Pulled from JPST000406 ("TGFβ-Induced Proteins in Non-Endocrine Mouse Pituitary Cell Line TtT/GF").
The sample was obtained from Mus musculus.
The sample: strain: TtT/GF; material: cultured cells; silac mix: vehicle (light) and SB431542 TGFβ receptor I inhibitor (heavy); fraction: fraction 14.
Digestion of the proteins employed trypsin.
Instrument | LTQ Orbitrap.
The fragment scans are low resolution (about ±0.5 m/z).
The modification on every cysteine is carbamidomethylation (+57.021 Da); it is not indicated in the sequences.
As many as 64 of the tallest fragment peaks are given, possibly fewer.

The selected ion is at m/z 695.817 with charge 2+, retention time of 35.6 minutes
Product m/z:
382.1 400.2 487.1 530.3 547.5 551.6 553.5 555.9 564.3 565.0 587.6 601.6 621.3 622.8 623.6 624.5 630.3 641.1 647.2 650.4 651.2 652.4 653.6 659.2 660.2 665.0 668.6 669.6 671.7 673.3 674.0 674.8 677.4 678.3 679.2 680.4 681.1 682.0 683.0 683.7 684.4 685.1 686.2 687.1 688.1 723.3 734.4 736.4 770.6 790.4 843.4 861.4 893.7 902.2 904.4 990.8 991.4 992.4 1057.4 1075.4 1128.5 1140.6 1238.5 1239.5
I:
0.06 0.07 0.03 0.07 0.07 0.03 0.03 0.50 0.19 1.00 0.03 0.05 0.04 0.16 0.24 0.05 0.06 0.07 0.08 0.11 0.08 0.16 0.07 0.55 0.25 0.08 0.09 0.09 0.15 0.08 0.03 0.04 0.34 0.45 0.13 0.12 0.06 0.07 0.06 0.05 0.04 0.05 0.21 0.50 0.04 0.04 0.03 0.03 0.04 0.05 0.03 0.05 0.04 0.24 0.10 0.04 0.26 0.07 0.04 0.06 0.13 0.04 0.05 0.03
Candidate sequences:
* MMHSNMETLYK[+6.0201]	99%
Elemental formula: C52[13C]6H93N15O18S3; Monoisotopic mass: 1389.6186 Da; Measured neutral mass: 1389.619 Da; Stretches of unproven order: T8-L9
Marked peaks: 565.0: y9++, 659.2: y5+, 555.9: y9-H2O++, 687.1: precursor-H2O++, 991.4: y8+, 660.2: y5+ isotope, 1128.5: y9+, 904.4: y7+, 992.4: y8+ isotope, 530.3: y4+, 400.2: b3+, 1075.4: b9+, 382.1: b3-H2O+, 630.3: y10++, 1238.5: b10+, 790.4: y6+, 861.4: b7+, 1057.4: b9-H2O+, 1239.5: b10+ isotope, 487.1: b4+